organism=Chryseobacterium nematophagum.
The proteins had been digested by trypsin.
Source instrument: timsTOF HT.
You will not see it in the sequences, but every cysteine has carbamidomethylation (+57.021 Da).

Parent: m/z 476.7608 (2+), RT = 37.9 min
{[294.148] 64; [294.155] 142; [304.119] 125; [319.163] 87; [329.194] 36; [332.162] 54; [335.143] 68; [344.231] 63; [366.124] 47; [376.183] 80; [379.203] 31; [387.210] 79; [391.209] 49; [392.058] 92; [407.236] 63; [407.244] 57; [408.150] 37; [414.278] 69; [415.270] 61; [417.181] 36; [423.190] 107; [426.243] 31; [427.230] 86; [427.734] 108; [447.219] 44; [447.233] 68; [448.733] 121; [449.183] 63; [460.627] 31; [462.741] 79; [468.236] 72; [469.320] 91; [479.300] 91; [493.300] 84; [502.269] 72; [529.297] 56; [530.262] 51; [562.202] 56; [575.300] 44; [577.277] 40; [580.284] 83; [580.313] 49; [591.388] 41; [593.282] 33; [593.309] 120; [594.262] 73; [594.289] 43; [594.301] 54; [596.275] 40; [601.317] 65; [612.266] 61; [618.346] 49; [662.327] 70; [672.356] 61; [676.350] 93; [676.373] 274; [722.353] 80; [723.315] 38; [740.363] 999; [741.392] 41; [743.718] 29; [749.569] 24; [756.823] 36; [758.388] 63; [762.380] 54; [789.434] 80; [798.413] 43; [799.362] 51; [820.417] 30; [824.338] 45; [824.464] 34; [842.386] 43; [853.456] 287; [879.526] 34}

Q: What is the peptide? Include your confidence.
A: VIFDALM[Oxidation]K
Confidence: 90%
Runners-up: none

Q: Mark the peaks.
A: 740.363 -> y6, 853.456 -> y7, 676.373 -> y6-64, 593.309 -> y5, 427.230 -> y7(2+), 722.353 -> y6-18, 294.148 -> y2, 407.236 -> y3, 529.297 -> y5-64, 575.300 -> y5-18

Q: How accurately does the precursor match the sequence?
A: Theoretical m/z 476.7622; mass error -3.0 ppm.

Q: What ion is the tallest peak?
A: You are looking at y6 at m/z 740.363, which corresponds to the last 6 residues (FDALMK), charge 1+.

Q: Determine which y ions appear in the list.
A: y2, y3, y5, y6 and y7.